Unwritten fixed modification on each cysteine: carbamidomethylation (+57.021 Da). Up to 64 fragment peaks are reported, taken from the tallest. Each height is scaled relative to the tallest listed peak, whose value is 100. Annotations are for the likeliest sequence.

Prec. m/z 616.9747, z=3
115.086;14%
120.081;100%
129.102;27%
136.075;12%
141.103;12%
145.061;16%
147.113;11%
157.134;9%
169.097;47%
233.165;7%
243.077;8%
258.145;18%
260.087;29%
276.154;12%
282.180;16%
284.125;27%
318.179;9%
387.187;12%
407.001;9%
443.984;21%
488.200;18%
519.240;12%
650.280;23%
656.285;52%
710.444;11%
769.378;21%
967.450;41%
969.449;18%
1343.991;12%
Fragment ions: 147.11: y1 +K | 276.15: y2 +E | 519.24: y4 +NE | 650.28: y5 +M | 967.45: y8 +GFI | 145.06: b2 +SG | 260.09: b3 +D | 488.20: b5 +LD | 656.29: b7 +PA | 769.38: b8 +I | 129.10: y1-H2O | 258.15: y2-H2O | 387.19: y3-H2O | 141.10: int. PA-CO | 169.10: int. PA | 282.18: int. PAI | 284.13: int. DPA | 318.18: int. IGF | 120.08: imm. F
Assignment: SGDLDPAIIGFIMNEEK
How sure: 0.99
PTMs: none
Elemental formula: C81H129N19O28S
Calculated mass: 1847.8975 Da
Bond coverage: 10 of 16
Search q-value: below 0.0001
Protein match: Acetate kinase (ackA, A0A0B7H073)

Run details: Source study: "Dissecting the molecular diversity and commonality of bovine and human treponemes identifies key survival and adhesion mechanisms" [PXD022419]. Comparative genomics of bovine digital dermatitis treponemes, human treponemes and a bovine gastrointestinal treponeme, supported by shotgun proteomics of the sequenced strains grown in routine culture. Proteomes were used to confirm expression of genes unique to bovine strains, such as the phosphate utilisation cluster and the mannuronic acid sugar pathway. The sample: material: cell pellet. Digest: trypsin. The measurements were made on Q Exactive.